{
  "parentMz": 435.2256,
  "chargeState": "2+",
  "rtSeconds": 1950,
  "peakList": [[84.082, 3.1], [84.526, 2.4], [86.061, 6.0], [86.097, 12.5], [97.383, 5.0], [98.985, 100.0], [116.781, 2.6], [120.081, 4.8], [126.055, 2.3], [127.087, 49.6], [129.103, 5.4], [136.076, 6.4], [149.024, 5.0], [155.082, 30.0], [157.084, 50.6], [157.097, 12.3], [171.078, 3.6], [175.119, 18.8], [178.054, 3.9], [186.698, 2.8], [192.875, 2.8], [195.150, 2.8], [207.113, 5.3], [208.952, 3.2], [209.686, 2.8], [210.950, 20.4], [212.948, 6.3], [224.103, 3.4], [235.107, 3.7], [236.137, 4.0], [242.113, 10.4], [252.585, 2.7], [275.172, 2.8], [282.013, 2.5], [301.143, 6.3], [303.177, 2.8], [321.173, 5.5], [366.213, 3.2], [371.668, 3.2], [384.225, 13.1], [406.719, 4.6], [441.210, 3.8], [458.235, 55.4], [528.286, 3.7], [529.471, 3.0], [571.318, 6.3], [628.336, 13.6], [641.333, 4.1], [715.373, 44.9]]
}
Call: GPSGLPGER (prob. 50%) or GPSGIPGER (prob. 50%)
Observed mass: 868.437 Da
Peak annotations for the first candidate: 175.119 is y1, 458.235 is y4, 571.318 is y5, 628.336 is y6, 715.373 is y7, 406.719 is y8++, 155.082 is b2, 242.113 is b3, 441.210 is y4-NH3, 224.103 is b3-H2O, 127.087 is a2, 86.097 is L/I immonium

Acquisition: The study tests a low-invasive bone sampling method using dermatological skin tape-discs, compared with bag, eraser, swab, buffer and destructive sampling, for collagen-based taxonomic identification of archaeological and paleontological bones. Bone micro-powder is digested and analysed by MALDI FTICR MS and LC-MS/MS. The sample was digested using trypsin. Instrument used: Q Exactive Plus.